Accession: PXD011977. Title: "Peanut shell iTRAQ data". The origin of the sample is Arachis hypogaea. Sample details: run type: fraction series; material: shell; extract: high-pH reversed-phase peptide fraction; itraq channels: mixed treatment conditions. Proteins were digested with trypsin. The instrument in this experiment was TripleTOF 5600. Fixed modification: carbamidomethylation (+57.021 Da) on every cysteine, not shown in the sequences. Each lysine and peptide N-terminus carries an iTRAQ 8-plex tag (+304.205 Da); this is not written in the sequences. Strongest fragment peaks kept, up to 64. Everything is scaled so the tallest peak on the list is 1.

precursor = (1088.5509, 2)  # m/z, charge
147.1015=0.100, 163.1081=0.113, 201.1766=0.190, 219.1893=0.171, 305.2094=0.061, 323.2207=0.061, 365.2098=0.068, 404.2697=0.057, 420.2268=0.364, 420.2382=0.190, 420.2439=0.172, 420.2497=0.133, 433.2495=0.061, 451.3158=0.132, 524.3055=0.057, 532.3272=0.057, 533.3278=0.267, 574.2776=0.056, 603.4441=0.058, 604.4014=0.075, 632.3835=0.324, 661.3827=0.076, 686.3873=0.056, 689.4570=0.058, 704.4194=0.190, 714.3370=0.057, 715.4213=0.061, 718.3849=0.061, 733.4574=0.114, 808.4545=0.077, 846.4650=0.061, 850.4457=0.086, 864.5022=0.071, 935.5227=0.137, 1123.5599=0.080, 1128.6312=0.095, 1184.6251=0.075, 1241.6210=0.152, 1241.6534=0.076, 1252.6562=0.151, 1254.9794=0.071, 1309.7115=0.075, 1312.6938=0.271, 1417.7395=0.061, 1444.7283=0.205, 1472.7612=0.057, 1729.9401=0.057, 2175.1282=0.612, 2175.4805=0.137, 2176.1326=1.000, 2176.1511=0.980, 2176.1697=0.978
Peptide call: DLVTMAGGPYYPVYLGR (prob. 0.90)
Modifications: only the fixed ones | Chemical formula: C94[13C]7H154N23[15N]O27S | Monoisotopic mass: 2175.1341 Da | Intensity explained: 37% | Bond coverage: 9 of 16 | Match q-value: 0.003 | Species: Arachis hypogaea
Annotation:
ion	m/z
y6	704.4194
y10	1184.6251
y11	1241.6210
y12	1312.6938
b1	420.2382
b2	533.3278
b3	632.3835
b4	733.4574
b5	864.5022
b6	935.5227
b10	1309.7115
b11	1472.7612
y7-NH3	850.4457
b4-H2O	715.4213
b5-H2O	846.4650
b9-H2O	1128.6312
a3	604.4014
prec	2176.1511
internal VYLG	433.2495